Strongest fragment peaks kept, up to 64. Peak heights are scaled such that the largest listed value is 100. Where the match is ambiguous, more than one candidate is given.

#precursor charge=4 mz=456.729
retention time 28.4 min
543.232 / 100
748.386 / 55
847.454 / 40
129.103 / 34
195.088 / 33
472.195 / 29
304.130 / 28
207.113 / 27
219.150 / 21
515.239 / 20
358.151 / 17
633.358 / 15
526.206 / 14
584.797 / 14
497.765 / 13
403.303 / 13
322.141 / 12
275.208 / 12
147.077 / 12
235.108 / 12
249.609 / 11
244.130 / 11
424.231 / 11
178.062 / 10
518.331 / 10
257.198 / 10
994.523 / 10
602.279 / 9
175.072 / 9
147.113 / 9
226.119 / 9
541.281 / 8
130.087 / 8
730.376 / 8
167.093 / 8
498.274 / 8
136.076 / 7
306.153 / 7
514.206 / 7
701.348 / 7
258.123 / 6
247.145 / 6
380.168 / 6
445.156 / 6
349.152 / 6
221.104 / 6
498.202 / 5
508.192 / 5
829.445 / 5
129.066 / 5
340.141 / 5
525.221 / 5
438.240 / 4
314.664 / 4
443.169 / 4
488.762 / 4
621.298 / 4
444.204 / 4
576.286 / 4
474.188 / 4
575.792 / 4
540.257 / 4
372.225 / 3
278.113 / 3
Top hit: GHYNAISSFVDDDKKK
Estimated confidence: 99%
Elemental formula: C80H122N22O27
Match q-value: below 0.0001
Species: Gibberella zeae
Fragment ions: 129.103 y1-H2O; 130.087 y1-NH3; 136.076 imm Y; 147.077 int(SS-CO); 147.113 y1; 167.093 a2; 175.072 int(SS); 195.088 b2; 207.113 int(SF-CO); 219.150 int(FV-CO); 235.108 int(SF); 244.130 int(DK); 247.145 int(FV); 257.198 y2-H2O; 275.208 y2; 278.113 int(YN); 304.130 int(SSF-H2O); 322.141 int(SSF); 340.141 b3-H2O; 349.152 int(YNA); 358.151 b3; 372.225 int(DKK); 403.303 y3; 424.231 y7++; 445.156 int(VDDD); 472.195 b4; 474.188 int(DDDK); 488.762 y8-H2O++; 497.765 y8++; 515.239 a5; 518.331 y4; 525.221 b5-H2O; 526.206 b5-NH3; 541.281 y9++; 543.232 b5; 575.792 y10-H2O++; 576.286 y10-NH3++; 584.797 y10++; 633.358 y5; 730.376 y6-H2O; 748.386 y6; 829.445 y7-H2O; 847.454 y7; 994.523 y8

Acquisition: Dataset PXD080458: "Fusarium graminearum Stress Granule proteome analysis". Species of origin: Fusarium graminearum. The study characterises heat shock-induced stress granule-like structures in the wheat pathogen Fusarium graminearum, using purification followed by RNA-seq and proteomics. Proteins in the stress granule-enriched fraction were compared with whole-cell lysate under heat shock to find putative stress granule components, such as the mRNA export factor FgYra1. The sample: extract: stress granule-enriched fraction. The enzyme used for digestion was trypsin. MS used: Q Exactive.